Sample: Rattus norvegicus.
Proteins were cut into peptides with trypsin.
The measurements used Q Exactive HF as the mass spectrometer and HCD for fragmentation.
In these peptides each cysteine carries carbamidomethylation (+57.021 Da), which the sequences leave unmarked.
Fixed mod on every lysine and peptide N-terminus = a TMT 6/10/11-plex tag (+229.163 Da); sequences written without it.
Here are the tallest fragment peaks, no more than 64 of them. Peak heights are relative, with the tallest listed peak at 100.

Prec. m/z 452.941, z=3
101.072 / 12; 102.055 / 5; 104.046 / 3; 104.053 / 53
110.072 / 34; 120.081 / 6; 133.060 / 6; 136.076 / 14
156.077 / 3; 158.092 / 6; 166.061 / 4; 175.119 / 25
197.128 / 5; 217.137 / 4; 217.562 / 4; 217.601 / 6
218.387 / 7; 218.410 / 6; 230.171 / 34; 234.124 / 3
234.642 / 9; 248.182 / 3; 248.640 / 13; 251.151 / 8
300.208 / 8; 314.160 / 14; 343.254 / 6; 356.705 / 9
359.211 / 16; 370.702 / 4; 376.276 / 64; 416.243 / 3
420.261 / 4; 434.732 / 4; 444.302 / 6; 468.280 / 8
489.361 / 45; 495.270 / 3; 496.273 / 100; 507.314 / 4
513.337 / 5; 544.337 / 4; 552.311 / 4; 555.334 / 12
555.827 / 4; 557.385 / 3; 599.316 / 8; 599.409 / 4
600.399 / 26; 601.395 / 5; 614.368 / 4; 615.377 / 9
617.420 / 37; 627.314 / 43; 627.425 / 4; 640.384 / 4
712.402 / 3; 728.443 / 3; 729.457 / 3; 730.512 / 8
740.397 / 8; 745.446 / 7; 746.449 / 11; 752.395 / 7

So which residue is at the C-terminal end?
K, that is, lysine.

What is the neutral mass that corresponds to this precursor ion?
It comes to 1355.801 Da, via (m/z − 1.00728) × 3.

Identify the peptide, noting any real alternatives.
EHMIQLK [0.99]

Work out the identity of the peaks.
376.276: y1
489.361: y2
617.420: y3
359.211: b1
496.273: b2
248.640: b2++
627.314: b3
314.160: b3++
740.397: b4
370.702: b4++
434.732: b5++
599.409: y3-H2O
600.399: y3-NH3
468.280: a2
599.316: a3
712.402: a4
101.072: imm. Q
102.055: imm. E
104.053: imm. M
110.072: imm. H
230.171: cleaved tag

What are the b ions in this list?
b1, b2, b3, b4 and b5.

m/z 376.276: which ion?
The peak at m/z 376.276 is y1: the last residue (K), charge 1+.

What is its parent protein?
Mannosidase, endo-alpha-like (Maneal, F1M1G2), residues 168 to 174.